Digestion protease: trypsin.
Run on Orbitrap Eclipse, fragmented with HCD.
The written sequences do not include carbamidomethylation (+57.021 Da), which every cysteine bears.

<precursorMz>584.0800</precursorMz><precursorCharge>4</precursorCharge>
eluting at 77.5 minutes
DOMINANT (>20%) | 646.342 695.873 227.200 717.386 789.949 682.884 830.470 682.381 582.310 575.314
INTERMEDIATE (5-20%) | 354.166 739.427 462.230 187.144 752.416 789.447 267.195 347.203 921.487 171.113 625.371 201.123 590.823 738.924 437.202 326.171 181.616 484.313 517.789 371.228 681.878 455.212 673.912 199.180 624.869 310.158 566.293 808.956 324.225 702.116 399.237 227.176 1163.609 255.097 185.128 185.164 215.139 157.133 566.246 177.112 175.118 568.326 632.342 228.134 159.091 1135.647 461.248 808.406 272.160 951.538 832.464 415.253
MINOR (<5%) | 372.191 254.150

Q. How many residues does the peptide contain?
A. It has 21 residues.

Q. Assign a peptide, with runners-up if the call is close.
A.
1. TGNERHLILEQVIIAALDTAR [0.99]

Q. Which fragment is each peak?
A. 157.133 -> IA-CO internal, 175.118 -> y1, 185.128 -> IA internal, 199.180 -> LI-CO internal, 227.176 -> LI internal, 228.134 -> QV internal, 347.203 -> y3, 461.248 -> b8²⁺, 462.230 -> y4, 517.789 -> b9²⁺, 575.314 -> y5, 582.310 -> b10²⁺, 695.873 -> b12²⁺, 717.386 -> y7, 752.416 -> b13²⁺, 808.406 -> b7, 808.956 -> b14²⁺, 830.470 -> y8, 921.487 -> b8, 1163.609 -> b10

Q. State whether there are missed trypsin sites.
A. Yes, 1: after R5.

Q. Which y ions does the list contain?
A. y1, y3, y4, y5, y7 and y8.